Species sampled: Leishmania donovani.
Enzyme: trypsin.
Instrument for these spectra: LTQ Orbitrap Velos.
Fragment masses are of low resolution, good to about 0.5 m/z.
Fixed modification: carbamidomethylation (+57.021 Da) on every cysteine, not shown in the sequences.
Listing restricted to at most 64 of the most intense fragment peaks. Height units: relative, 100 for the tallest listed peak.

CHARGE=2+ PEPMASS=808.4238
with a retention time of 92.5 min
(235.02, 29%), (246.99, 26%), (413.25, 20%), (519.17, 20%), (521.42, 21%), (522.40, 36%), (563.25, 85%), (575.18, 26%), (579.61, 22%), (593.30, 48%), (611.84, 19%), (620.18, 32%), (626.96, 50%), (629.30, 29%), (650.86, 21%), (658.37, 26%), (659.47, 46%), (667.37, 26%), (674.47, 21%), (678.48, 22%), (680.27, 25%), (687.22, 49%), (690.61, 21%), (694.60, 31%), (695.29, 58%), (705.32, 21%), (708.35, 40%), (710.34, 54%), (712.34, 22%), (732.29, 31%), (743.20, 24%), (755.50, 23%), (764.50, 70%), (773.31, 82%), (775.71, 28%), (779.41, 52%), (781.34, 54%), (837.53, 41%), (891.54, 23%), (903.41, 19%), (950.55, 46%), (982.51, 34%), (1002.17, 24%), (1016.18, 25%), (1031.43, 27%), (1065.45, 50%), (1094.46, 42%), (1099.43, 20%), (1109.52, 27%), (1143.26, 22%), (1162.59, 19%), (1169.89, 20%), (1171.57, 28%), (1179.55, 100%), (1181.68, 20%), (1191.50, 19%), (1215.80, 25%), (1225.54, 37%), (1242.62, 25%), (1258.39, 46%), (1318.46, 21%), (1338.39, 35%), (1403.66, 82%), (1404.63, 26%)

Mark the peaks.
522.40  y4
708.35  y6 +GE
837.53  y7 +E
950.55  y8 +L
1065.45  y9 +D
1179.55  y10 +N
1403.66  y12 +SH
779.41  b7
1094.46  b10 +EGE
629.30  b11(2+) +Y
1162.59  y10-NH3
1404.63  y12 M+1

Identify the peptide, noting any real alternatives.
IVSHNDLEGEYVLK
Match confidence: 99%

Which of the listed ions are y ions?
y4, y6, y7, y8, y9, y10 and y12.